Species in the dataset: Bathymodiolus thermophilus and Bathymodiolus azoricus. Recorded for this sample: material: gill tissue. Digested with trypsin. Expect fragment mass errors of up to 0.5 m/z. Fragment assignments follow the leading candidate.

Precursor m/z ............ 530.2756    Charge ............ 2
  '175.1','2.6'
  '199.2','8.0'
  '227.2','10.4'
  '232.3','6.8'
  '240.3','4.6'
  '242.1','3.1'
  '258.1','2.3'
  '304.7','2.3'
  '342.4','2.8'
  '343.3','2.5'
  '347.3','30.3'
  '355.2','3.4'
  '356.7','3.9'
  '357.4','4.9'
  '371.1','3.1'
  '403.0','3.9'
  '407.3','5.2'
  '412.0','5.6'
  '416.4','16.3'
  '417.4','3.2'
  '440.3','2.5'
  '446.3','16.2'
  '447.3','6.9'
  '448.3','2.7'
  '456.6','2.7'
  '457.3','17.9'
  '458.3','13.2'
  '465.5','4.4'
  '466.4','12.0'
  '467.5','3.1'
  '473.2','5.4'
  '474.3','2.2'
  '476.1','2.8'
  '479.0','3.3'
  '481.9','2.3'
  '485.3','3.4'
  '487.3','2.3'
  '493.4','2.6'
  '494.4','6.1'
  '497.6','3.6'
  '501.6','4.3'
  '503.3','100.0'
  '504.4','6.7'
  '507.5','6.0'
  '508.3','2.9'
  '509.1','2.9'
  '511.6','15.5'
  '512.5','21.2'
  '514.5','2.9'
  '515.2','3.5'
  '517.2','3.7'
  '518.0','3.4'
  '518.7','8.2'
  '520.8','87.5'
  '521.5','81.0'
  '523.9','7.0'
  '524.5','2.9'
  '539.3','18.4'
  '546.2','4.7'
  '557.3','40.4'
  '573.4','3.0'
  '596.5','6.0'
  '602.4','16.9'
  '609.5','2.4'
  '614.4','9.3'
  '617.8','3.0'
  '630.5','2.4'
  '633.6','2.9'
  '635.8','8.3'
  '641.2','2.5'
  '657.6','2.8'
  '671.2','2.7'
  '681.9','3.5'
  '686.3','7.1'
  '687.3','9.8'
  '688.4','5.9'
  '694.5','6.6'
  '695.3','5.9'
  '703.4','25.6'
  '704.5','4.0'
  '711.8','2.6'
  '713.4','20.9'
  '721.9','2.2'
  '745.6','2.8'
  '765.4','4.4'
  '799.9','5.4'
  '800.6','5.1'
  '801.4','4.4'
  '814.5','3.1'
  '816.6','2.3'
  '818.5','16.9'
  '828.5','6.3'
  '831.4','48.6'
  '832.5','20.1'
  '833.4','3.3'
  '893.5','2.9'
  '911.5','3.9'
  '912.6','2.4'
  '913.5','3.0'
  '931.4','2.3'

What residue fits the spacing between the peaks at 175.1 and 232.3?
Gap: 57.2 | Match: glycine (G) | Residue mass: 57.0

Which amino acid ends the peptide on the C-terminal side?
R = arginine.

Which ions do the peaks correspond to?
y1 +R 175.1; y2 +G 232.3; y3 +D 347.3; y4 +V 446.3; y5 +G 503.3; y6 +V 602.4; y7 +T 703.4; y8 +D 818.5; y9^2 +L 466.4; b3 +GAL 242.1; b6 +DTV 557.3; b7 +G 614.4; b8 +V 713.4; b9 +D 828.5; y5-H2O 485.3; y9-H2O 913.5; y9-H2O^2 457.3; b5-H2O 440.3; b6-H2O 539.3; parent-H2O^2 520.8; y5 13C 504.4; y7 13C 704.5

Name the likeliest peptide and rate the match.
GALDTVGVDGR (high)

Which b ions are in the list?
b3, b6, b7, b8 and b9.